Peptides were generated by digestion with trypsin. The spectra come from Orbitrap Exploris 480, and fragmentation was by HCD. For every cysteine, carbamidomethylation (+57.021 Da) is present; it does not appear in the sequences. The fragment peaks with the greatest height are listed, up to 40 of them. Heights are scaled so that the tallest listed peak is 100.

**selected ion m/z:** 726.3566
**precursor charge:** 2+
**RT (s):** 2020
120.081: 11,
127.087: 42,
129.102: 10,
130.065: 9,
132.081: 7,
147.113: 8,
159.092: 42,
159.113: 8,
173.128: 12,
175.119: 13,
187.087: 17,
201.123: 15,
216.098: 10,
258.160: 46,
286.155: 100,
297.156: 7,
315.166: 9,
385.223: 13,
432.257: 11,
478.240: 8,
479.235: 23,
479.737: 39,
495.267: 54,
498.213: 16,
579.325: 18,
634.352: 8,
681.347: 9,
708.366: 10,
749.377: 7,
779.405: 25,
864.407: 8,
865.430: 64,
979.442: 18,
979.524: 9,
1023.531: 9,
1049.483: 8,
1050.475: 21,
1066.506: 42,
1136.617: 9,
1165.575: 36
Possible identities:
- VWVSNPSWPNHK at M+1 | strong
PTMs: none
Theoretical neutral mass: 1449.7153 Da
Matched intensity: 53%
Annotated peaks: y1-H2O at 129.102, y1 at 147.113, W immonium at 159.092, a2 at 258.160, b2 at 286.155, b3 at 385.223, y4-NH3 at 478.240, y4 at 495.267, y5 at 681.347, y7 at 865.430, y9-NH3 at 1049.483, y9 at 1066.506, y10 at 1165.575